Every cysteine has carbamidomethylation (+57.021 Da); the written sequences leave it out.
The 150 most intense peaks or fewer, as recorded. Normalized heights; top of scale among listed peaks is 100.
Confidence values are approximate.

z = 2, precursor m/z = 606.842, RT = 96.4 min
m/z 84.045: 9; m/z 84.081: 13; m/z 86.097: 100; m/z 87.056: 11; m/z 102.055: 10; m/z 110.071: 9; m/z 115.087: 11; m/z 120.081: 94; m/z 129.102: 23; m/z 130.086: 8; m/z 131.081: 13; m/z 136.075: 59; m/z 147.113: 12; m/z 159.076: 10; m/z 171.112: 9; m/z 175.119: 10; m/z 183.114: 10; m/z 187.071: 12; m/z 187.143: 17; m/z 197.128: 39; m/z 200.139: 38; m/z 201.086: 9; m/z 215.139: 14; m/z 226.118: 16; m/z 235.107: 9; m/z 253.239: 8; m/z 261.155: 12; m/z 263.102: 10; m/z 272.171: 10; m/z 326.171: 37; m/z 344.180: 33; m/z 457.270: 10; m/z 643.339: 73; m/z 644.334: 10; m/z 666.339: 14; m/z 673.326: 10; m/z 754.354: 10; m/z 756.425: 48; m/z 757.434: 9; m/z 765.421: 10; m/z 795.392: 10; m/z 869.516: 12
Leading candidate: LTEIIGPEVGGK
Conf.: 0.99
Other contenders: none
Modifications: none | Formula: C54H93N13O18 | Calculated monoisotopic mass: 1211.6762 Da | Share of listed intensity explained: 55% | Backbone bonds with an ion: 6 of 11 | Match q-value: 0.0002 | Source protein: Argininosuccinate lyase (ASL, B8C6D4) | Residues: 104-115 | Neutral mass: 1211.669 Da
Marked peaks: 84.045 = imm(E-H2O), 84.081 = imm(K-NH3), 86.097 = imm(L/I), 102.055 = imm(E), 129.102 = y1-H2O, 130.086 = y1-NH3, 147.113 = y1, 171.112 = internal IG, 187.143 = a2, 197.128 = b2-H2O, 215.139 = b2, 261.155 = y3, 326.171 = b3-H2O, 344.180 = b3, 457.270 = b4, 643.339 = y7, 756.425 = y8, 757.434 = y8+i, 869.516 = y9

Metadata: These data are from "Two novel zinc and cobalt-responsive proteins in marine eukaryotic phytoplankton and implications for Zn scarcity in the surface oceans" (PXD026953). Recorded for this sample: organism: Thalassiosira pseudonana; strain: CCMP1335; material: whole cells; treatment: zinc added (no cobalt); time: log phase; medium: EDTA-buffered trace metal seawater medium. The peptides come from proteins digested with trypsin. Mass spectrometer: Q Exactive.